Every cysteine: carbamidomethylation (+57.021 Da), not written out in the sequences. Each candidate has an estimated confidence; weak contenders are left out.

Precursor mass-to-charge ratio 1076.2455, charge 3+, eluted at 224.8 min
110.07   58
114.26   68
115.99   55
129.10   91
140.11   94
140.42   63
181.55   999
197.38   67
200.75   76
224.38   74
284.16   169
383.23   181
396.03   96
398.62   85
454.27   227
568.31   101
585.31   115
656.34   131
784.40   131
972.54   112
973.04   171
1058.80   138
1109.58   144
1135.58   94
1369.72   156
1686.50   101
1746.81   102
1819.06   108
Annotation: y1-H2O 129.10, b3 284.16, b4 383.23, b5 454.27, b6 585.31, b7 656.34, b9 784.40, y18²⁺ 972.54, y18²⁺+i 973.04
Peptide: [Acetyl]-AVAVAMAGALIGSEPGPAEELAKLEYLSLVSK (prob. 0.60)
Measured neutral mass: 3225.715 Da

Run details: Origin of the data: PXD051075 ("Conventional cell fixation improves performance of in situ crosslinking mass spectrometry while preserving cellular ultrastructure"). The study covers Escherichia coli and Homo sapiens. Experimental condition: strain: A549; material: cells; treatment: 4% formaldehyde fixation; dose: 1 mM labeling reagent; time: 30 min labeling; medium: Ham's F-12K with 10% FBS. The protease here was trypsin. Spectra were recorded on Orbitrap Eclipse using HCD fragmentation.